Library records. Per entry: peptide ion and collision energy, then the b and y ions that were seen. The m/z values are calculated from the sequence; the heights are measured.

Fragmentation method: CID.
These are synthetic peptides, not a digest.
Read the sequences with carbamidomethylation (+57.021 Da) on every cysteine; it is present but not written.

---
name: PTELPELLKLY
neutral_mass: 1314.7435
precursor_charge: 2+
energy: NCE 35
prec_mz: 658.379
mzs: [199.1077, 295.1652, 328.1503, 423.2602, 438.2655, 441.2344, 511.3000, 536.3442, 538.2871, 559.3288, 567.8421, 649.4283, 667.3297, 778.4709, 780.4138, 875.5237, 893.4979, 988.6077, 1021.5928, 1117.6504, 1134.6769, 1218.6980]
intensities: [5, 13, 22, 28, 2, 41, 6, 10, 3, 35, 57, 20, 5, 3, 14, 100, 37, 12, 34, 15, 6, 4]
label: ["b2+", "y2+", "b3+", "y3+", "y7++", "b4+", "b9++", "y4+", "b5+", "y9++", "b10++", "y5+", "b6+", "y6+", "b7+", "y7+", "b8+", "y8+", "b9+", "y9+", "b10+", "y10+"]

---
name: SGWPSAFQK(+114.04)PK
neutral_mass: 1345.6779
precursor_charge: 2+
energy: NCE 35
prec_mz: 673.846
mzs: [244.1656, 331.1401, 428.1928, 486.3035, 508.7798, 586.2620, 600.7935, 601.8195, 614.3621, 630.3302, 733.3304, 761.4304, 832.4676, 861.3890, 919.4996, 1016.5524, 1103.5269]
intensities: [3, 7, 2, 5, 100, 3, 1, 15, 4, 2, 2, 7, 5, 2, 4, 32, 4]
label: ["y2+", "b3+", "b4+", "y3+", "y8++", "b6+", "b10++", "y9++", "y4+", "y10++", "b7+", "y5+", "y6+", "b8+", "y7+", "y8+", "b9+"]

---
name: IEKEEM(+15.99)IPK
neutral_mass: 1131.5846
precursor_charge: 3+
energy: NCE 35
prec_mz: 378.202
mzs: [147.1128, 243.1339, 244.1656, 315.1607, 357.2496, 388.6784, 445.2204, 493.7468, 500.2715, 504.2850, 510.2575, 633.3276, 762.3702, 889.4335]
intensities: [3, 10, 7, 1, 41, 4, 48, 6, 1, 4, 100, 1, 3, 2]
label: ["y1+", "b2+", "y2+", "b5++", "y3+", "b6++", "b7++", "b8++", "b4+", "y4+", "y8++", "y5+", "y6+", "b7+"]

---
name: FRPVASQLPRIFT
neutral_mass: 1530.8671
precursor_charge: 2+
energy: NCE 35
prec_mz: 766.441
mzs: [304.1768, 498.7849, 571.3351, 576.8354, 614.8561, 633.3719, 692.9066, 706.9117, 746.4559, 786.4257, 874.5145, 899.5098, 961.5466, 1032.5836, 1131.6521, 1228.7048]
intensities: [20, 1, 4, 29, 5, 23, 26, 38, 6, 7, 3, 26, 11, 14, 2, 100]
label: ["b2+", "b9++", "b5+", "b10++", "y11++", "y5+", "y12++", "b12++", "y6+", "b7+", "y7+", "b8+", "y8+", "y9+", "y10+", "y11+"]

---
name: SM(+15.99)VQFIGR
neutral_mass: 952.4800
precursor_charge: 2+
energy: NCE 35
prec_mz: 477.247
mzs: [175.1190, 232.1404, 235.0747, 334.1431, 345.2245, 360.2136, 433.7313, 462.2017, 492.2929, 609.2701, 620.3515, 719.4199, 722.3542, 779.3756]
intensities: [4, 38, 55, 30, 25, 2, 7, 20, 53, 15, 67, 100, 20, 3]
label: ["y1+", "y2+", "b2+", "b3+", "y3+", "y6++", "y7++", "b4+", "y4+", "b5+", "y5+", "y6+", "b6+", "b7+"]

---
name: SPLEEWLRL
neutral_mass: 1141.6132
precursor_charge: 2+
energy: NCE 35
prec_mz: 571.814
mzs: [185.0921, 288.2030, 298.1761, 401.2871, 423.2294, 427.2187, 479.7715, 506.2665, 528.2979, 556.2613, 587.3664, 716.4090, 742.3406, 845.4516, 855.4247, 958.5356, 1011.5258]
intensities: [3, 20, 10, 13, 2, 15, 6, 100, 31, 16, 27, 39, 5, 30, 8, 15, 2]
label: ["b2+", "y2+", "b3+", "y3+", "y6++", "b4+", "y7++", "b8++", "y8++", "b5+", "y4+", "y5+", "b6+", "y6+", "b7+", "y7+", "b8+"]

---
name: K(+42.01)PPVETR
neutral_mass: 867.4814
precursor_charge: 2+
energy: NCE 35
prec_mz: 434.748
mzs: [175.1190, 268.1656, 276.1666, 301.1689, 349.6952, 365.2183, 405.2092, 464.2867, 504.2776, 593.3293, 601.3304, 698.3832]
intensities: [1, 23, 28, 21, 44, 2, 7, 4, 4, 21, 100, 17]
label: ["y1+", "b2+", "y2+", "y5++", "y6++", "b3+", "y3+", "b4+", "y4+", "b5+", "y5+", "y6+"]

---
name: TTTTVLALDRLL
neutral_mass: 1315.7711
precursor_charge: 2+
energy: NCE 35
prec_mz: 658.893
mzs: [245.1860, 401.2871, 504.2664, 516.3140, 536.8035, 557.8452, 593.3455, 617.3505, 629.3981, 688.3876, 700.4352, 801.4716, 813.5193, 912.5877, 916.4986, 1013.6354, 1072.5997, 1114.6830, 1185.6837]
intensities: [8, 7, 6, 24, 100, 2, 32, 6, 20, 4, 24, 6, 41, 4, 4, 2, 58, 4, 8]
label: ["y2+", "y3+", "b5+", "y4+", "b10++", "y10++", "b11++", "b6+", "y5+", "b7+", "y6+", "b8+", "y7+", "y8+", "b9+", "y9+", "b10+", "y10+", "b11+"]

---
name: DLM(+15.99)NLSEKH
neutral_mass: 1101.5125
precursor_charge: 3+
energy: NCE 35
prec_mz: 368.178
mzs: [156.0768, 229.1183, 250.6268, 307.1689, 413.2143, 437.7080, 490.1966, 494.2500, 500.2463]
intensities: [4, 7, 3, 2, 1, 100, 3, 2, 9]
label: ["y1+", "b2+", "y4++", "y5++", "y3+", "y7++", "b4+", "y8++", "y4+"]

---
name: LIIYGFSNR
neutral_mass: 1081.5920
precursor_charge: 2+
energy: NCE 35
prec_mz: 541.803
mzs: [227.1754, 289.1619, 340.2595, 376.1939, 428.7192, 503.3228, 523.2623, 560.3442, 580.2838, 707.4127, 743.3471, 794.4447, 856.4312, 969.5153]
intensities: [43, 3, 22, 11, 33, 20, 14, 6, 55, 7, 67, 3, 100, 1]
label: ["b2+", "y2+", "b3+", "y3+", "y7++", "b4+", "y4+", "b5+", "y5+", "b6+", "y6+", "b7+", "y7+", "y8+"]

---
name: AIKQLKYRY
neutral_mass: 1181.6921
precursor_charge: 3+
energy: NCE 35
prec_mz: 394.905
mzs: [157.1153, 185.1284, 338.1823, 371.7159, 435.7452, 499.7927, 501.2456, 556.3348, 629.3406, 742.4246, 870.4832]
intensities: [11, 2, 1, 8, 5, 100, 14, 8, 2, 2, 2]
label: ["b3++", "b2+", "y2+", "y5++", "y6++", "y7++", "y3+", "y8++", "y4+", "y5+", "y6+"]

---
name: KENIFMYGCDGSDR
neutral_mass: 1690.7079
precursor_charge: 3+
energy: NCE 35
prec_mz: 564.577
mzs: [175.1190, 217.6033, 243.1396, 258.1448, 275.1168, 290.1459, 316.6738, 355.1321, 372.1878, 377.1779, 382.1940, 383.6429, 434.1994, 463.7257, 465.1745, 485.2718, 492.2364, 530.6948, 549.2263, 572.2517, 604.2289, 629.7652, 632.3402, 658.2759, 660.7710, 701.7919, 709.2570, 717.7925, 759.3054, 763.3807, 766.2784, 782.3138, 926.4440, 929.3418, 983.4655, 1060.3822, 1143.4962]
intensities: [5, 4, 2, 7, 3, 6, 8, 34, 5, 12, 11, 37, 60, 24, 92, 61, 35, 38, 91, 6, 75, 49, 59, 9, 5, 5, 51, 5, 9, 100, 72, 5, 33, 34, 15, 5, 2]
label: ["y1+", "y4++", "b4++", "b2+", "y5++", "y2+", "b5++", "y6++", "b3+", "y3+", "b6++", "y7++", "y4+", "b7++", "y8++", "b4+", "b8++", "y9++", "y5+", "b9++", "y10++", "b10++", "b5+", "b11++", "y11++", "b12++", "y6+", "y12++", "b13++", "b6+", "y7+", "y13++", "b7+", "y8+", "b8+", "y9+", "b9+"]

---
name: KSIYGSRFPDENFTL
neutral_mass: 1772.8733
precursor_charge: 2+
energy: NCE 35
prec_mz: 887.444
mzs: [329.2183, 380.2180, 492.2816, 549.3031, 576.2958, 623.3035, 636.3351, 640.8171, 641.8068, 697.8386, 723.3384, 738.3304, 771.3728, 779.8804, 792.4363, 821.8966, 823.3965, 835.3832, 939.5047, 982.4517, 1036.5575, 1138.5527, 1151.5844, 1225.5848, 1280.6270, 1282.6062, 1394.6699, 1445.6696, 1541.7383, 1558.7537, 1645.7856]
intensities: [2, 2, 6, 2, 5, 5, 2, 7, 3, 22, 1, 3, 46, 1, 17, 100, 11, 19, 27, 13, 4, 6, 42, 6, 16, 25, 5, 15, 3, 6, 14]
label: ["b3+", "y3+", "b4+", "b5+", "b10++", "y5+", "b6+", "b11++", "y11++", "b12++", "y12++", "y6+", "b13++", "y13++", "b7+", "b14++", "y14++", "y7+", "b8+", "y8+", "b9+", "y9+", "b10+", "y10+", "b11+", "y11+", "b12+", "y12+", "b13+", "y13+", "y14+"]

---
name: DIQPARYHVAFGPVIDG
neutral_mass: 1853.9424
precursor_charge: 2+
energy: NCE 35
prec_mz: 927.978
mzs: [304.1503, 357.1768, 454.2296, 491.2487, 500.2715, 540.7829, 557.2930, 576.3015, 649.8356, 678.3464, 681.3679, 701.3673, 704.3614, 726.8727, 749.8937, 775.3985, 776.4070, 813.9230, 832.9490, 844.4312, 870.4650, 874.4669, 890.4625, 981.4901, 1011.5258, 1080.5585, 1151.5956, 1174.5891, 1298.6641, 1330.6902, 1355.6855, 1498.7802]
intensities: [1, 2, 2, 3, 11, 3, 20, 5, 13, 17, 6, 2, 18, 8, 28, 23, 85, 4, 71, 8, 27, 6, 100, 22, 6, 58, 43, 3, 47, 2, 18, 13]
label: ["y3+", "b3+", "b4+", "b8++", "y5+", "b9++", "y6+", "b10++", "b11++", "b12++", "b6+", "y13++", "y7+", "b13++", "y14++", "y8+", "b14++", "y15++", "b15++", "b7+", "y16++", "y9+", "b16++", "b8+", "y10+", "b9+", "b10+", "y11+", "b11+", "y12+", "b12+", "y14+"]